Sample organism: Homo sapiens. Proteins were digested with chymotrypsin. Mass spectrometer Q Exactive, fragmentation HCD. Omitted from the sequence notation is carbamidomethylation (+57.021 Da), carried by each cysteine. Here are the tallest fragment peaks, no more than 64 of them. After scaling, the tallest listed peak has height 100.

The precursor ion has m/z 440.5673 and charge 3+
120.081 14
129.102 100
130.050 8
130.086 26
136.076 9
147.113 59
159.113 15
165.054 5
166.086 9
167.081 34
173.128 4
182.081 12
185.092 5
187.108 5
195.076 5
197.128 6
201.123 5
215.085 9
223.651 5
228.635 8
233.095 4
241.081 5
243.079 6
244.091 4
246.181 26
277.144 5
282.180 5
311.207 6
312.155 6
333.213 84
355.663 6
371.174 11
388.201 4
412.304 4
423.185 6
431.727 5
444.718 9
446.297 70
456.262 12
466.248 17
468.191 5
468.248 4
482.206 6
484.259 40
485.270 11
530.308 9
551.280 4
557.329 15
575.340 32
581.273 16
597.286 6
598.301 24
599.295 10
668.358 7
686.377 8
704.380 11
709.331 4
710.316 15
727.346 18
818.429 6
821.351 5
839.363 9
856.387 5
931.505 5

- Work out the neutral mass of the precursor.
  In daltons, 1318.680, from (m/z − 1.00728) × 3.

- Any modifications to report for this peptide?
  No, none to report.

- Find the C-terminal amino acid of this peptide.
  It is lysine (K).

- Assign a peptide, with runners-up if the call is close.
  #1 EMKINEEISVK	0.99

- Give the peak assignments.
  129.102 y1-H2O, 130.086 y1-NH3, 147.113 y1, 159.113 SV-CO internal, 173.128 IS-CO internal, 187.108 SV internal, 201.123 IS internal, 223.651 y4++, 233.095 a2, 243.079 b2-H2O, 244.091 NE internal, 246.181 y2, 333.213 y3, 371.174 b3-H2O, 446.297 y4, 484.259 b4-H2O, 485.270 KINE internal, 530.308 y9++, 557.329 y5-H2O, 575.340 y5, 598.301 b5-H2O, 686.377 y6-H2O, 704.380 y6, 727.346 b6-H2O, 818.429 y7, 856.387 b7-H2O, 931.505 y8

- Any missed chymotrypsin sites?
  None present.

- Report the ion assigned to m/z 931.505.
  m/z 931.505 is labelled y8, which refers to the last 8 residues (INEEISVK), charge 1+.

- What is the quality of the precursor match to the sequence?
  Calculated m/z 440.5674 implies an error of -0.1 ppm.